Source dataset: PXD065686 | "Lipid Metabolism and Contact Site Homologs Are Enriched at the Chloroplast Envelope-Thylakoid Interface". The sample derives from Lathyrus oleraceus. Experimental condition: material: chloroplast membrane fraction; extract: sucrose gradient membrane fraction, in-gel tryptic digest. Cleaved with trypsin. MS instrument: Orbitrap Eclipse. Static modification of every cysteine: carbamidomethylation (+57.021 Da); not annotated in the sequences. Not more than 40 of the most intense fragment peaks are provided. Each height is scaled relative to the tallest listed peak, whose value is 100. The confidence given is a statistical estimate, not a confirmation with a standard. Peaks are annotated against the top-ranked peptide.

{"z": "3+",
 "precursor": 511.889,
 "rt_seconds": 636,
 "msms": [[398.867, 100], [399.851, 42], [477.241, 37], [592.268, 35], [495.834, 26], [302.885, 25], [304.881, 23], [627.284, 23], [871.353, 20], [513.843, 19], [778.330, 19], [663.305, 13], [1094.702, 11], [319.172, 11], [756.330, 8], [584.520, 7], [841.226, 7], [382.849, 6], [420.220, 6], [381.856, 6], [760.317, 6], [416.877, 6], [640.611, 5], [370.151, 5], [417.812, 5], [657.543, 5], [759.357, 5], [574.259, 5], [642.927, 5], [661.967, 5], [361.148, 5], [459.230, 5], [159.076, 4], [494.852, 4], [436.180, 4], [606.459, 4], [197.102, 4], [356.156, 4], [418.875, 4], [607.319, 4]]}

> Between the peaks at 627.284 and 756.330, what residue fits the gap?
Difference 129.046, in line with glutamate (E) (residue mass 129.043).

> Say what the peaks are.
- 319.172: y3
- 420.220: y4
- 477.241: y5
- 592.268: y6
- 663.305: y7
- 778.330: y8
- 627.284: b6
- 756.330: b7
- 871.353: b8
- 436.180: b8^2+
- 459.230: y5-H2O
- 574.259: y6-H2O
- 760.317: y8-H2O
- 197.102: b2-NH3
- 370.151: b7-NH3^2+

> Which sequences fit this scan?
* GRSPNDEDAN[Deamidated]GTGSR - 0.99

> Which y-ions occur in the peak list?
y3, y4, y5, y6, y7 and y8.